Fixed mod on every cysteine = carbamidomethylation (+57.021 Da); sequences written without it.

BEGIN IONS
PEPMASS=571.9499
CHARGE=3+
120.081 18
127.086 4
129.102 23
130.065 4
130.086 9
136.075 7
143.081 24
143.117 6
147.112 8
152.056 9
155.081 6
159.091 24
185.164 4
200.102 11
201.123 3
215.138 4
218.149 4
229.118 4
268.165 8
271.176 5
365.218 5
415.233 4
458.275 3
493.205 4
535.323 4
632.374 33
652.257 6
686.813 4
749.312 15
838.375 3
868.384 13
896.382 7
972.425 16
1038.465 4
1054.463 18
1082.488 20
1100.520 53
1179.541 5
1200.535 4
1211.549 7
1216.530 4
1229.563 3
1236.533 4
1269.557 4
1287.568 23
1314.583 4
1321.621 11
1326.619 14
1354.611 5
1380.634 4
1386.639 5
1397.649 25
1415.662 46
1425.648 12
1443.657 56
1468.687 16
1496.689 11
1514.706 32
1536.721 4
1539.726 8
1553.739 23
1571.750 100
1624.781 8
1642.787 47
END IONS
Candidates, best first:
* AAGVSVEPFWPGLFAK with a potassium ion in place of a proton (+37.956 Da); the site is not settled	90%
Protein: Large ribosomal subunit protein P1 (Rplp1, P47955); Residues: 34-49; Taxon: Mus musculus; Observed mass: 1712.828 Da
Peak assignments: immonium F (120.081), int(PG-28) (127.086), y(1)-18 (129.102), y(1)-17 (130.086), b(2) (143.081), y(1) (147.112), int(PG) (155.081), immonium W (159.091), b(3) (200.102), y(2)-17 (201.123), y(2) (218.149), y(5)^2 (268.165), y(3) (365.218), int(PGLF) (415.233), y(5) (535.323), y(6) (632.374), b(7) (652.257), b(8) (749.312), b(9) (896.382), b(10) (1082.488), b(11) (1179.541), y(10)-18 (1211.549), y(10) (1229.563), b(12) (1236.533), y(12)-18 (1397.649), y(12) (1415.662), b(14) (1496.689), y(14)-18 (1553.739), y(14) (1571.750), y(15)-18 (1624.781), y(15) (1642.787)

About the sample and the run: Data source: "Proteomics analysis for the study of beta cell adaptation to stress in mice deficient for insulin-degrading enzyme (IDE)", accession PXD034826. Species of origin: Mus musculus. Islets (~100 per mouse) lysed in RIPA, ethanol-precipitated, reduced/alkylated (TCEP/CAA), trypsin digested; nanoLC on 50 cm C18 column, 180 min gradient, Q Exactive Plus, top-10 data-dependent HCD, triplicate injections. Recorded for this sample: strain: NOD; material: pancreatic islets. Enzyme used for proteolysis: trypsin. The peak lists were processed by MaxQuant, which moves fragments of known charge to their 1+ m/z.